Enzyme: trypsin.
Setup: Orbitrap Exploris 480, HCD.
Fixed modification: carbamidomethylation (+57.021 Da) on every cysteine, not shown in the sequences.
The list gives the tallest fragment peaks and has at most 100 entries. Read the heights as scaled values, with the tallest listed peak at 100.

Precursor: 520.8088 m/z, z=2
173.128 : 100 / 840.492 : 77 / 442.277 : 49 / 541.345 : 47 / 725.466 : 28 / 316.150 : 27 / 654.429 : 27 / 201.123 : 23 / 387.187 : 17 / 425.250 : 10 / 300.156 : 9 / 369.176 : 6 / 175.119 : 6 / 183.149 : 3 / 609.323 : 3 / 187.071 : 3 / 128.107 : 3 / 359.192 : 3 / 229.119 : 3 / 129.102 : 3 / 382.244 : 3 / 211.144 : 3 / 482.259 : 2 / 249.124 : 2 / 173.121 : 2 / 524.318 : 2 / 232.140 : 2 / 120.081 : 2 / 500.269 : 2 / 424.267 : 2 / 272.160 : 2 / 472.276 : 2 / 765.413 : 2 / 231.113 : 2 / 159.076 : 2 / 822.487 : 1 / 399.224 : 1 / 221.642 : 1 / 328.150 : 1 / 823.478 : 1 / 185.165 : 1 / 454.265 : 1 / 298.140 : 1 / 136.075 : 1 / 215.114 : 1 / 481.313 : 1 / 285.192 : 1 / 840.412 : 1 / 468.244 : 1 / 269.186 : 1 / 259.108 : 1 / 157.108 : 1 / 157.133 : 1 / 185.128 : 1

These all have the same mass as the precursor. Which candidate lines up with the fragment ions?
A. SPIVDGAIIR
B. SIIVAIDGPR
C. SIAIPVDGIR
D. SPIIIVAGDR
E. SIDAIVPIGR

Choice E (SIDAIVPIGR). The number of matched b and y ions is 1 for A, 3 for B, 4 for C, 1 for D and 11 for E.

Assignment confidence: almost certain
Peaks accounted for: 157.108 is y1-H2O, 157.133 is int(AI-CO), 159.076 is int(DA-CO), 173.128 is a2, 175.119 is y1, 183.149 is int(PI-CO), 185.128 is int(AI), 187.071 is int(DA), 201.123 is b2, 211.144 is int(PI), 215.114 is y2-NH3, 229.119 is int(ID), 232.140 is y2, 298.140 is b3-H2O, 300.156 is int(IDA), 316.150 is b3, 359.192 is a4, 369.176 is b4-H2O, 387.187 is b4, 399.224 is int(DAIV), 424.267 is y4-H2O, 425.250 is y4-NH3, 442.277 is y4, 472.276 is a5, 482.259 is b5-H2O, 500.269 is b5, 524.318 is y5-NH3, 541.345 is y5, 654.429 is y6, 725.466 is y7, 822.487 is y8-H2O, 840.492 is y8